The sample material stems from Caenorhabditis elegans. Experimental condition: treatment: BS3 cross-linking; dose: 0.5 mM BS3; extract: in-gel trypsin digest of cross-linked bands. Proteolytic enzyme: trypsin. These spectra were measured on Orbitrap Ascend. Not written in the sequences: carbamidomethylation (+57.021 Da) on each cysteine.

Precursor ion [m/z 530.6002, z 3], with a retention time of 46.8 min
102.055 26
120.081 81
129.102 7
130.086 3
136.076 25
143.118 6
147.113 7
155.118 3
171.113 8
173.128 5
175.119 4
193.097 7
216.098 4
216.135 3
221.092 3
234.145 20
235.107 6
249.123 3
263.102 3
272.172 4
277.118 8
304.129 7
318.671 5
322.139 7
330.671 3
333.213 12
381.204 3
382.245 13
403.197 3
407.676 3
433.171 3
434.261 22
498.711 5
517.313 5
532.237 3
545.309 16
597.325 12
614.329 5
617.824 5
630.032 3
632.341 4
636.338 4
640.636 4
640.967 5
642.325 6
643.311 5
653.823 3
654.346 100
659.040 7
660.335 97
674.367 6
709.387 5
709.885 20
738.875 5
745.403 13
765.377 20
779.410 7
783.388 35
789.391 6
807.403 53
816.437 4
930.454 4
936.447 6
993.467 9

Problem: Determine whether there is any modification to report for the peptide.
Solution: Yes, it has an acetaldehyde adduct on the N-terminus.

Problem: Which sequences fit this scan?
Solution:
1) [+26.0157]-KGGLYDFEGYTVSK (confidence 85%)

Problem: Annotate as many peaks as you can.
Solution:
654.346  y6
660.335  b6
120.081  imm(F)
807.403  b7
783.388  y7
102.055  imm(E)
136.076  imm(Y)
434.261  y4
234.145  y2
765.377  y7-H2O
545.309  b5
382.245  b4
597.325  y5
333.213  y3
993.467  b9
171.113  int. GL
277.118  int. FE
304.129  int. GYT-H2O
193.097  int. GY-CO
129.102  y1-H2O
779.410  a7
322.139  int. GYT
147.113  y1
143.118  int. GL-CO
936.447  b8
642.325  b6-H2O
789.391  b7-H2O
235.107  int. DF-CO
517.313  a5
318.671  y6-H2O 2+
643.311  b6-NH3
930.454  y8
636.338  y6-H2O
632.341  a6
249.123  int. FE-CO
330.671  b6 2+
130.086  y1-NH3
263.102  int. DF
155.118  b1
216.135  y2-H2O
221.092  int. GY

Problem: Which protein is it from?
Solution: Mitotic chromosome and X-chromosome-associated protein mix-1 (mix-1, Q09591), residues 966 to 979.

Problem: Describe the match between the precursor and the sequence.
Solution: m/z calculated: 530.5997. Resulting error: +0.9 ppm.